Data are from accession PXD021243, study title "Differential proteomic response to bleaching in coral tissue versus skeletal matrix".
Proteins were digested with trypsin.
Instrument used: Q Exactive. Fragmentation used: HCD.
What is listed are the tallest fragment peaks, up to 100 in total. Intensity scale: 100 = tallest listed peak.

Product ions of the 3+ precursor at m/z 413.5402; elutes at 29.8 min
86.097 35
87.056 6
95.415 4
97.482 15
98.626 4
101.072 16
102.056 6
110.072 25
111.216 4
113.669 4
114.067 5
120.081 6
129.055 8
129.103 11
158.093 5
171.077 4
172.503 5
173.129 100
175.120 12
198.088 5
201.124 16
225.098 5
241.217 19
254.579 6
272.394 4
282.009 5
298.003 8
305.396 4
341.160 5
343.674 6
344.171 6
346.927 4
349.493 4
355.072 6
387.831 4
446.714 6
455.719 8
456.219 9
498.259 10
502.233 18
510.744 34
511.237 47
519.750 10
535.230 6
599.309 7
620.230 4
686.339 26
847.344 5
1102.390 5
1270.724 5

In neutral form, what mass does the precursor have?
Evaluating 3 × (m/z − 1.00728) gives 1237.599 Da.

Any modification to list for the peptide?
Modifications to report: none.

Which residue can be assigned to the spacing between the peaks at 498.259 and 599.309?
The spacing of 101.050 matches threonine (T), whose residue mass is 101.048.

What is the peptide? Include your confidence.
1. SLQSHSTHWR | confident

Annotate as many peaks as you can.
a2 173.129 | y8-NH3++ 511.237 | imm(L/I) 86.097 | y8-H2O++ 510.744 | y5 686.339 | imm(H) 110.072 | imm(Q) 101.072 | b2 201.124 | y1 175.120 | y3 498.259 | y8++ 519.750 | y7++ 455.719 | y4 599.309 | y2-NH3 344.171 | y5++ 343.674 | y7-H2O++ 446.714 | y1-NH3 158.093 | internal SH 225.098

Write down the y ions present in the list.
y1, y3, y4, y5, y7 and y8.

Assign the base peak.
The ion at m/z 173.129 is a2, corresponding to the first 2 residues (SL), charge 1+, minus CO.

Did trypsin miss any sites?
No.

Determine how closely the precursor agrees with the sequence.
With a calculated m/z of 413.5390, the error comes to +2.9 ppm.